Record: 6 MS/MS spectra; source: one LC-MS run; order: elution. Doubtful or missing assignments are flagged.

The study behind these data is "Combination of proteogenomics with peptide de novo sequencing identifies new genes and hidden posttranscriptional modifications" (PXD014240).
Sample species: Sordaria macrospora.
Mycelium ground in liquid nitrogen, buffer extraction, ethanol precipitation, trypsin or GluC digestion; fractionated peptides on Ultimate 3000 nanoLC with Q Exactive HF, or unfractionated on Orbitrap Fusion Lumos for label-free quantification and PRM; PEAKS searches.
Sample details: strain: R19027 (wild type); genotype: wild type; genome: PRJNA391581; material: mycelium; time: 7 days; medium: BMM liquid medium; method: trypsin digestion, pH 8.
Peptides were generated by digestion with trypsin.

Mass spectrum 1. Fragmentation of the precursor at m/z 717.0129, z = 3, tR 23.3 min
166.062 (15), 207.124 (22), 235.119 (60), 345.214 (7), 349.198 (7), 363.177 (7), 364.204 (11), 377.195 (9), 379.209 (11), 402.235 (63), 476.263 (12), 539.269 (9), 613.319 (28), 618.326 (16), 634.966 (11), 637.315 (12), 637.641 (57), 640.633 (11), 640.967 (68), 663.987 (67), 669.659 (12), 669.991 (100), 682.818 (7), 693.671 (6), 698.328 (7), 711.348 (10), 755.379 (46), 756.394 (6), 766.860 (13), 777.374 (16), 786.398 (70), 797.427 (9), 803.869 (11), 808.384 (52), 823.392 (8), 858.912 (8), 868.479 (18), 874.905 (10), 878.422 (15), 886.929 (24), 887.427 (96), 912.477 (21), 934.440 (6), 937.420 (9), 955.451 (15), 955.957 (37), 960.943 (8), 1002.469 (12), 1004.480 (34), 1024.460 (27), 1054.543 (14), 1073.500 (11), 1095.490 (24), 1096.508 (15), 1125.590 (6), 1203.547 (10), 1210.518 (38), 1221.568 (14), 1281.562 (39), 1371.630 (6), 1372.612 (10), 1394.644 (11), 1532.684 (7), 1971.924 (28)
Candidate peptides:
* AAPHGAIHLADASEPATDGPTK and a sodium ion in place of a proton (+21.982 Da), position not fixed by the fragments, probable, 90%
Interpreted peaks:
y3 345.21
y4 402.24
y8 808.38
y9 937.42
y10 1024.46
y11 1095.49
y12 1210.52
y13 1281.56
y14 1394.64
y18²⁺ 886.93
y19²⁺ 955.45
y20³⁺ 669.66
b4 377.20
b9 868.48
b11 1054.54
b12 1125.59
b16²⁺ 755.38
y18-NH3²⁺ 878.42
a4 349.20
precursor-NH3³⁺ 711.35
APHG internal 363.18
HGAI internal 379.21
PHGAI internal 476.26
PHGAIH internal 613.32

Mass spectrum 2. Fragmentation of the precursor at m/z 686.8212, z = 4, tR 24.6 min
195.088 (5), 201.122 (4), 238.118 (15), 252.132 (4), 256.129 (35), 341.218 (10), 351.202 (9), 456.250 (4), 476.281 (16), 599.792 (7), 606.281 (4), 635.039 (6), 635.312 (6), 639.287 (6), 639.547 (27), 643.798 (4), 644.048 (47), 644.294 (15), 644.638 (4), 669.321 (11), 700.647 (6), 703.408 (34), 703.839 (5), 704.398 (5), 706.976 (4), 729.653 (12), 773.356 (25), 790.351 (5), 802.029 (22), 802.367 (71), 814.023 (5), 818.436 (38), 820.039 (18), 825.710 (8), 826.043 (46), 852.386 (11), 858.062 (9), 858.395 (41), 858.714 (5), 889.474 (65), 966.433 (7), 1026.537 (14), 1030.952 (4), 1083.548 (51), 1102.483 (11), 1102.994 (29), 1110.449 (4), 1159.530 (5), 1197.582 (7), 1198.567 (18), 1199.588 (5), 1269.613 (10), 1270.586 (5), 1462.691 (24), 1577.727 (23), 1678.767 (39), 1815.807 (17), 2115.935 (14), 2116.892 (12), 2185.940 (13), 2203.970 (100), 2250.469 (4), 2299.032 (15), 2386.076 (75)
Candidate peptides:
* ATPASLSGEDHTNGHAN(+0.98)GHADNLSTLR, secure, 99%
Calculated monoisotopic mass: 2743.2546 Da
Mass error: +0.4 ppm
Interpreted peaks:
y4 476.28
y6 703.41
y7 818.44
y8 889.47
y9 1026.54
y10 1083.55
y11 1198.57
y11²⁺ 599.79
y12 1269.61
y12²⁺ 635.31
y13²⁺ 703.84
y15 1577.73
y16 1678.77
y18³⁺ 644.29
y21 2203.97
y21²⁺ 1102.48
y23³⁺ 802.03
y24³⁺ 825.71
y25³⁺ 858.06
y25⁴⁺ 643.80
y21-H2O 2185.94
y22-H2O 2299.03
y23-H2O 2386.08
b3-H2O 252.13
GH internal 195.09
SL internal 201.12
PAS-H2O internal 238.12
PAS internal 256.13

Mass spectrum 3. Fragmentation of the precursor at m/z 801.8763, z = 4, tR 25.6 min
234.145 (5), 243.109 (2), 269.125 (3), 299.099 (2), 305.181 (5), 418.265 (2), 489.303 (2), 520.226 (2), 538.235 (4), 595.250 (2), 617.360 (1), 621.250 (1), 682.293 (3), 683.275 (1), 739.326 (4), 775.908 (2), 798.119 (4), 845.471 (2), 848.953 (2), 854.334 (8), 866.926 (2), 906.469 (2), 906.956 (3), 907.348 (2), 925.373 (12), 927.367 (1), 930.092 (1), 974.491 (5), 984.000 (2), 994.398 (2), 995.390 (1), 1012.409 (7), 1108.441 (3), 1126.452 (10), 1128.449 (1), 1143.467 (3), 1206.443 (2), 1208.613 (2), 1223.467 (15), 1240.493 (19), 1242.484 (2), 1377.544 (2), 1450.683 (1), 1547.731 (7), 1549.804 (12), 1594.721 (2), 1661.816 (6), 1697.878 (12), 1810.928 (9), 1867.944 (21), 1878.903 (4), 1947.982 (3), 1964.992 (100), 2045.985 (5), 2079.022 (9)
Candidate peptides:
* GGQASHGSGN(+0.98)ASNNPGNFANRPHEEVQAIASK, probable, 95%
Calculated monoisotopic mass: 3203.4729 Da
Mass error: +1.0 ppm
Interpreted peaks:
y2 234.15
y3 305.18
y4 418.27
y5 489.30
y6 617.36
y8 845.47
y11 1208.61
y14 1549.80
y15²⁺ 848.95
y16 1810.93
y17 1867.94
y18 1964.99
y19 2079.02
b3 243.11
b6 538.24
b7 595.25
b8 682.29
b10 854.33
b11 925.37
b12 1012.41
b13 1126.45
b14 1240.49
y18-NH3 1947.98
y18-NH3²⁺ 974.49
b6-H2O 520.23
b12-H2O 994.40
b12-NH3 995.39
b13-H2O 1108.44
b14-NH3 1223.47
b16-NH3 1377.54
NPG internal 269.13

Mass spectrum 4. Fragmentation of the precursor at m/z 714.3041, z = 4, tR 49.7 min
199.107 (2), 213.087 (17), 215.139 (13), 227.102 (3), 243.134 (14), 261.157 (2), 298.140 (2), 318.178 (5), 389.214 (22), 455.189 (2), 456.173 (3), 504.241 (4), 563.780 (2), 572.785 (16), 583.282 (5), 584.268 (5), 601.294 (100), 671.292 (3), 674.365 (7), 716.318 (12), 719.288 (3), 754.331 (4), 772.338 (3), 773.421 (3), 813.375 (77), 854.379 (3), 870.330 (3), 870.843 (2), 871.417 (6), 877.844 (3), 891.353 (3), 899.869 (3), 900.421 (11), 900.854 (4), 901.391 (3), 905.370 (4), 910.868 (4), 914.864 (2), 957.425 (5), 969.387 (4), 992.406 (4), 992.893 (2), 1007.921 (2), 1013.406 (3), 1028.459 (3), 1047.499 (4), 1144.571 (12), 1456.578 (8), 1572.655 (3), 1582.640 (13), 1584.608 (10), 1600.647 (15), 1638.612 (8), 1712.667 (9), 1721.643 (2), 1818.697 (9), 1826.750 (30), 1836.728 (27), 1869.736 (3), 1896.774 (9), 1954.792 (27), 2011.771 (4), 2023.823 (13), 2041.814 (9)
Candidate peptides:
* IEANQDTVFPTSDGSPEAGSPDPDAGNK and a calcium ion in place of two protons (+37.947 Da), position not fixed by the fragments, probable, 90%
Interpreted peaks:
y2 261.16
y3 318.18
y4 389.21
y5 504.24
y6 601.29
y7 716.32
y8 813.38
y9 900.42
y10 957.43
y11 1028.46
y17 1638.61
y18²⁺ 870.33
y19 1836.73
y20²⁺ 992.41
b2 243.13
b6 671.29
b7 772.34
b8 871.42
b13 1456.58
b15 1600.65
b17 1826.75
b19 1954.79
b20 2041.81
y6-H2O 583.28
y6-NH3 584.27
y18-H2O 1721.64
y19-H2O 1818.70
b7-H2O 754.33
b8-NH3 854.38
b15-H2O 1582.64
b20-H2O 2023.82
a2 215.14
a15 1572.66
PT internal 199.11
PD internal 213.09
PE internal 227.10
PEA internal 298.14
PDAGN internal 455.19

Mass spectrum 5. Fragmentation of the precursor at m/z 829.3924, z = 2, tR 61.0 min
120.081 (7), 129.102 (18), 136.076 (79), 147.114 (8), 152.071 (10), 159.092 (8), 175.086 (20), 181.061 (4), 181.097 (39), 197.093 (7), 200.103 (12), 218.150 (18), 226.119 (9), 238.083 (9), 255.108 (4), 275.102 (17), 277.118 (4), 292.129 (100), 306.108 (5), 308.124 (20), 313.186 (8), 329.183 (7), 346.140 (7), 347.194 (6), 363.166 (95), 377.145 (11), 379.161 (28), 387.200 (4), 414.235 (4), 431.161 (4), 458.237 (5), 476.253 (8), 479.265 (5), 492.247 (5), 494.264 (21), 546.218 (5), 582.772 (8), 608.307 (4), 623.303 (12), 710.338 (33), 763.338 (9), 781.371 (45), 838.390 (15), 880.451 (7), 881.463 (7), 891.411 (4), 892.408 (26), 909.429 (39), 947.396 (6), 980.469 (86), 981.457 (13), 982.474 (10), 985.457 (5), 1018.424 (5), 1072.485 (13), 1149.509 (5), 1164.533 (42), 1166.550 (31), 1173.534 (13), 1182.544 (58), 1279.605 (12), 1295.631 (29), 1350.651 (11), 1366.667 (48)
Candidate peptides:
* YQALW(+15.99)AQASEFEAK, uncertain, 40%
Interpreted peaks:
y1 147.11
y2 218.15
y3 347.19
y4 494.26
y5 623.30
y6 710.34
y7 781.37
y8 909.43
y9 980.47
y10 1182.54
y11 1295.63
y12 1366.67
b2 292.13
b3 363.17
b4 476.25
b10 1164.53
y1-H2O 129.10
y3-H2O 329.18
y8-H2O 891.41
y8-NH3 892.41
y10-H2O²⁺ 582.77
b2-NH3 275.10
b3-NH3 346.14
b4-H2O 458.24
QA internal 200.10
EF internal 277.12
QAL internal 313.19
ALW(+15.99) internal 387.20
immonium F 120.08
immonium Y 136.08
immonium W 159.09

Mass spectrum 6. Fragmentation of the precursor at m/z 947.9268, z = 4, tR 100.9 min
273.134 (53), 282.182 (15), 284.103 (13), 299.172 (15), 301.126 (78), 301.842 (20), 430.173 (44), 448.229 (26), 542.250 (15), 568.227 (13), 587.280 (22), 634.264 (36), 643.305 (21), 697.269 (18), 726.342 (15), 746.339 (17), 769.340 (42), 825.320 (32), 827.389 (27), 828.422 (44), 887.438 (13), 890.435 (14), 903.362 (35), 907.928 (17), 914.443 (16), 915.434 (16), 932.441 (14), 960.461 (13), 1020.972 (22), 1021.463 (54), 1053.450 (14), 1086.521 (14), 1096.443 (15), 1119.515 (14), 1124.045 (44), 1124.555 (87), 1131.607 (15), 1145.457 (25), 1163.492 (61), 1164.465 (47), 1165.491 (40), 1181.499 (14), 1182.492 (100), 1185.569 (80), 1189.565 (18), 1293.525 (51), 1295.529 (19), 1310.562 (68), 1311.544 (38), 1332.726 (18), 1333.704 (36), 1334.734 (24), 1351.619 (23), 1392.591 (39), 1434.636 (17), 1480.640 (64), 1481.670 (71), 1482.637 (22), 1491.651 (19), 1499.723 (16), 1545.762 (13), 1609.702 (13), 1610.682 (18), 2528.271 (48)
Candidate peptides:
* NWEGFGPDPYLTGIAMSETIEGIQSNGVQAC(+305.07)AK, uncertain, 40%
Interpreted peaks:
y4 697.27
y5 825.32
y9 1182.49
y10 1310.56
y12 1480.64
y13 1609.70
b2 301.13
b3 430.17
b5 634.26
b8 903.36
b10 1163.49
b13 1434.64
y9-H2O 1164.47
y10-NH3 1293.53
b2-NH3 284.10
b10-H2O 1145.46
a2 273.13
GIQ internal 299.17